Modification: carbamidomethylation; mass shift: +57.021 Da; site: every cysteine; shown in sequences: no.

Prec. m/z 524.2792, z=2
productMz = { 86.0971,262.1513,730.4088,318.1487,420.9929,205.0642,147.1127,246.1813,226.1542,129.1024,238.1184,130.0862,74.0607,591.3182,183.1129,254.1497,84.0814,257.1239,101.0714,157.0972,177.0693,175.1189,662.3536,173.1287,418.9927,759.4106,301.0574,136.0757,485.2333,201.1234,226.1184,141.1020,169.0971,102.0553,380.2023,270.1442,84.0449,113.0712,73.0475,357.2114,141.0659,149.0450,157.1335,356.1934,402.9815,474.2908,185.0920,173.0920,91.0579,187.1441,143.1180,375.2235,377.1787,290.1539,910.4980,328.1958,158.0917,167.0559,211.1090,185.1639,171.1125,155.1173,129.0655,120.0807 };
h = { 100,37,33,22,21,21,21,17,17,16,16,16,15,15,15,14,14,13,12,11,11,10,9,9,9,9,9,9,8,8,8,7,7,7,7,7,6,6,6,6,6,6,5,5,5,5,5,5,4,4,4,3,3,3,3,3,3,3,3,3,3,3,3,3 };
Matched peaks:
84.0449: imm(E-H2O)
84.0814: imm(K-NH3)
86.0971: imm(L/I)
101.0714: imm(Q)
102.0553: imm(E)
129.1024: y1-H2O+
130.0862: y1-NH3+
141.0659: b2-CH4SO+
147.1127: y1+
177.0693: a2+
205.0642: b2+
246.1813: y2+
254.1497: b3-CH4SO+
257.1239: int GAQ
290.1539: a3+
318.1487: b3+
328.1958: y6-H2O++
356.1934: int GAQV
357.2114: y3-H2O+
375.2235: y3+
474.2908: y4+
730.4088: y7+
Proposed peptides:
1. M(+15.99)GIGAQVEVK (prob. 0.99)
Modifications: oxidation on M1
Molecular formula: C44H78N12O15S
Mass error: +0.8 ppm
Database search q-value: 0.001
Protein match: DUF5666 domain-containing protein (CDV28_14114, A0A521FZ93)
Location: 93-102
Observed mass: 1046.544 Da
Order taken from the database: M1-G2, G4-Q6

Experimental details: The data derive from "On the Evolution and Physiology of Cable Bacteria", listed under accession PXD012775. Source species: Candidatus Electronema. Conditions of this sample: material: freshwater sediment enrichment lysate. Proteins were digested with trypsin. What were the spectra measured on? Q Exactive. Peaks come from MaxQuant's processed lists, in which most multiply charged fragments are given as 1+.